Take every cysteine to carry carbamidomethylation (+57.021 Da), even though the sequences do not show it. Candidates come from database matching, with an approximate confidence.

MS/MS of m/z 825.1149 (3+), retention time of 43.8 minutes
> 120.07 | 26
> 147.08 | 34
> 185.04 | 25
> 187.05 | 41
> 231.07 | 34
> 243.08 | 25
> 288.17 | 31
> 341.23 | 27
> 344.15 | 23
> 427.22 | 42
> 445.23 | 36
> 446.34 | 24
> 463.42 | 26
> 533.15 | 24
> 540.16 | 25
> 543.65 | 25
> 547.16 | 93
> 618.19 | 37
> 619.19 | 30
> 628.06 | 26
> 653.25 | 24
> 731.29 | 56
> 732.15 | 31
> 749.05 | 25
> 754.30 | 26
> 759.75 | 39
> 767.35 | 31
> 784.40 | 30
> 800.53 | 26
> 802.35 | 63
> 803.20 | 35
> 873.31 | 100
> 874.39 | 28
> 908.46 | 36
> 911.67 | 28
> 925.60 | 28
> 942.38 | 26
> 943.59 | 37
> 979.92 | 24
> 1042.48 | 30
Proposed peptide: TLTEILLETTNEEIAAIAGETLK (90%)
Mass error: +0.7 ppm; Backbone bonds with an ion: 8 of 22; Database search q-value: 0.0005; Protein: Uncharacterized protein, isoform B (CG18546, Q86B99); Protein positions: 442-464; Organism: Drosophila melanogaster; Measured neutral mass: 2472.323 Da
Peak assignments:
> 120.07 | 26 = ?
> 147.08 | 34 = y1
> 185.04 | 25 = ?
> 187.05 | 41 = a2
> 231.07 | 34 = ?
> 243.08 | 25 = y2-NH3
> 288.17 | 31 = a3
> 341.23 | 27 = ?
> 344.15 | 23 = y3-NH3
> 427.22 | 42 = ?
> 445.23 | 36 = b4
> 446.34 | 24 = ?
> 463.42 | 26 = ?
> 533.15 | 24 = ?
> 540.16 | 25 = b5-H2O
> 543.65 | 25 = ?
> 547.16 | 93 = y5
> 618.19 | 37 = y6
> 619.19 | 30 = ?
> 628.06 | 26 = ?
> 653.25 | 24 = b6-H2O
> 731.29 | 56 = y7
> 732.15 | 31 = y7 iso1
> 749.05 | 25 = ?
> 754.30 | 26 = ?
> 759.75 | 39 = ?
> 767.35 | 31 = ?
> 784.40 | 30 = b7
> 800.53 | 26 = ?
> 802.35 | 63 = y8
> 803.20 | 35 = y8 iso1
> 873.31 | 100 = y9
> 874.39 | 28 = y9 iso1
> 908.46 | 36 = ?
> 911.67 | 28 = ?
> 925.60 | 28 = ?
> 942.38 | 26 = ?
> 943.59 | 37 = ?
> 979.92 | 24 = ?
> 1042.48 | 30 = ?

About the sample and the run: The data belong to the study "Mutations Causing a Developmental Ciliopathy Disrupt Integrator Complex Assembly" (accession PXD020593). Species listed for the study: Drosophila melanogaster and Homo sapiens. Recorded for this sample: strain: S2. The sample was digested using trypsin. Tandem mass spectra were obtained on Orbitrap Fusion. The fragment scans are low resolution (about ±0.5 m/z).